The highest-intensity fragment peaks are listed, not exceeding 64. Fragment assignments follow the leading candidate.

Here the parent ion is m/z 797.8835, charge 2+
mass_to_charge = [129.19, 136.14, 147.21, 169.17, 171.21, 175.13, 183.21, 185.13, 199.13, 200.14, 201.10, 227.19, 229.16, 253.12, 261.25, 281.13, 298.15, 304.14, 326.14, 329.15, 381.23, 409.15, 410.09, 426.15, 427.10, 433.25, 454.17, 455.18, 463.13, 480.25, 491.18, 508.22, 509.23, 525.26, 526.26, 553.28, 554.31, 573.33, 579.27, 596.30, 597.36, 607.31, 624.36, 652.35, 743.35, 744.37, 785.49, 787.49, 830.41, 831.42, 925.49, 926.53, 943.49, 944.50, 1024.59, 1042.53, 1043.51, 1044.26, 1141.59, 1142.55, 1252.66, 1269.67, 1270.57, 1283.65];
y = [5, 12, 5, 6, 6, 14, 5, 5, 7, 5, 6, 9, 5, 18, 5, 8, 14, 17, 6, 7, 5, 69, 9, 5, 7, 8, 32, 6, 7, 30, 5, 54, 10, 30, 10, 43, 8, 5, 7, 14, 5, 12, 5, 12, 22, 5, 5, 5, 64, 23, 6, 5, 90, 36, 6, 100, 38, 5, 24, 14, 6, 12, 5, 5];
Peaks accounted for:
1042.53  y8
943.49  y7
830.41  y6
553.28  b4
1043.51  y8 isotope
944.50  y7 isotope
454.17  b3
525.26  a4
1141.59  y9
831.42  y6 isotope
743.35  y5
304.14  y2
298.15  a2
1142.55  y9 isotope
175.13  y1
596.30  y4
652.35  b5
136.14  immonium Y
1269.67  y10
554.31  b4 isotope
433.25  y3
579.27  y4-NH3
1252.66  y10-NH3
326.14  b2
925.49  y7-H2O
201.10  a1
1024.59  y8-H2O
455.18  b3 isotope
597.36  y4 isotope
624.36  a5
1270.57  y10 isotope
744.37  y5 isotope
426.15  a3
Match: C[Nethylmaleimide]PQVVISFYEER
Assignment confidence: 0.99
Modified residues: N-ethylmaleimide on C1
Calculated mass: 1593.7497 Da
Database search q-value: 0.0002
Protein: Chromobox protein homolog 1 (CBX1, P83916)
Location: 156-167
Taxon: Homo sapiens

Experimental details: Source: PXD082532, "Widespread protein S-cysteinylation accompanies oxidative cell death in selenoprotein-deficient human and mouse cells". The study's record names Homo sapiens and Mus musculus. Sample details: extract: in-gel tryptic digest. Peptides were generated by digestion with trypsin. Which instrument and fragmentation? Orbitrap Fusion Lumos and HCD. Fragment masses are of low resolution, good to about 0.5 m/z.